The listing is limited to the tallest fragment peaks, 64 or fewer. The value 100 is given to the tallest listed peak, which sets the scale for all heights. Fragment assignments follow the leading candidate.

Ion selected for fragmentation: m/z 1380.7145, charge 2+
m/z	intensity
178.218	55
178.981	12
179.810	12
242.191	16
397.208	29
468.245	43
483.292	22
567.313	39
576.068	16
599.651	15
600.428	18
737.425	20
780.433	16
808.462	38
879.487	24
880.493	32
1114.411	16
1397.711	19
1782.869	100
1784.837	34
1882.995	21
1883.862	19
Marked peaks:
1782.869 → y22
397.208 → b4
468.245 → b5 +A
567.313 → b6 +V
737.425 → b8 +VA
808.462 → b9 +A
879.487 → b10 +A
Likeliest peptide: PVEAAVVAAAVPSSGSGVGGGGTAGPGTGGLPR
Confidence in the match: 0.60
Alternatives: something unlisted - 0.40
Precursor neutral mass: 2759.414 Da

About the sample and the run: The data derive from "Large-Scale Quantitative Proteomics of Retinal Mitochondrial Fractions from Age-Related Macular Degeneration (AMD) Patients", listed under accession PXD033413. The analysed material came from Homo sapiens. Sample conditions: material: retinal pigment epithelium, organelle-enriched fraction; clinical group: early AMD (Minnesota Grading System stage 2). Digestion was done with trypsin. Instrument | Orbitrap Fusion Lumos.